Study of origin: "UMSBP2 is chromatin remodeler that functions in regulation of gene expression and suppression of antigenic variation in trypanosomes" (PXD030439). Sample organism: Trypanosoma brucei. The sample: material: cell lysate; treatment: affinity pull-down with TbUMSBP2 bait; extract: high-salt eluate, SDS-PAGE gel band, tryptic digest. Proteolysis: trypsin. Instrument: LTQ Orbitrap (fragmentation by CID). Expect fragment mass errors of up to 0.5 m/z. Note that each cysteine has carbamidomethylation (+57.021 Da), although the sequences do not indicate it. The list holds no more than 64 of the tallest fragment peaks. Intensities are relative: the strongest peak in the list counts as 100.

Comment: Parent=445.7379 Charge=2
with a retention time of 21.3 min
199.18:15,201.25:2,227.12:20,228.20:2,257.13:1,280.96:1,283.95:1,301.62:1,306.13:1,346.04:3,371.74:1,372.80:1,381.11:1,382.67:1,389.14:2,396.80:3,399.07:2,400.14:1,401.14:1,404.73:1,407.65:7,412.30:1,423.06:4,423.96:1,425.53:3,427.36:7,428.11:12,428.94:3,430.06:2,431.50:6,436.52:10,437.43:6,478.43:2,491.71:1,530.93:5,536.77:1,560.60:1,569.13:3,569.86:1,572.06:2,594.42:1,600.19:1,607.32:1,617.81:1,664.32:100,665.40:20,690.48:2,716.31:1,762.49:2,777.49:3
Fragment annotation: {"664.32": "y6", "227.12": "b2", "665.40": "y6 isotope", "199.18": "a2", "436.52": "prec-H2O++", "777.49": "y7"}
Rank 1: LIGEAMEK (probable)
Chemical formula: C38H67N9O13S; Matched intensity: 61%; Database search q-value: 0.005; Protein match: Chaperonin HSP60, mitochondrial (HSP60, Q37683); Organism: Trypanosoma brucei; Order not fixed by the main ion series: G3-K8